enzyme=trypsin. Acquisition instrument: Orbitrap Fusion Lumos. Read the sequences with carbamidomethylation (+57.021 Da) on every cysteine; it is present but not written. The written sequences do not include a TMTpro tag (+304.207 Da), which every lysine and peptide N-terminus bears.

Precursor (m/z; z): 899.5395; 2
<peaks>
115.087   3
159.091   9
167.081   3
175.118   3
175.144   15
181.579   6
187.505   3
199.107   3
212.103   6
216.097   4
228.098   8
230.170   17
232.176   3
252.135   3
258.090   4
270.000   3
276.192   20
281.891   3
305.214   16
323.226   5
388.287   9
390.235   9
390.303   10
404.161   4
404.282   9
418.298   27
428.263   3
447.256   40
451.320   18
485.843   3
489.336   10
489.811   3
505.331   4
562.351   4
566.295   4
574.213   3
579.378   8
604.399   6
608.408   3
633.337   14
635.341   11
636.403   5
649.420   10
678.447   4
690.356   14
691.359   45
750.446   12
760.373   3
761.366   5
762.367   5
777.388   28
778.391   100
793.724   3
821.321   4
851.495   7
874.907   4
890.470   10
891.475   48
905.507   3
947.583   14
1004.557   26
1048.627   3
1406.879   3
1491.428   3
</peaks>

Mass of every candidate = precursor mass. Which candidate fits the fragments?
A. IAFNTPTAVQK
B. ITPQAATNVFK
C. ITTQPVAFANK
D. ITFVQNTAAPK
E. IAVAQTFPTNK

It is A, IAFNTPTAVQK. Matched b and y ion counts: 10 for A, 2 for B, 3 for C, 2 for D and 3 for E.

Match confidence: almost certain
Ion assignments: 305.214 (cleaved tag); 390.303 (a_1); 418.298 (b_1); 451.320 (y_1); 489.336 (b_2); 562.351 (y_2-NH3); 579.378 (y_2); 608.408 (a_3); 636.403 (b_3); 678.447 (y_3); 750.446 (b_4); 851.495 (b_5); 947.583 (y_6); 1048.627 (y_7)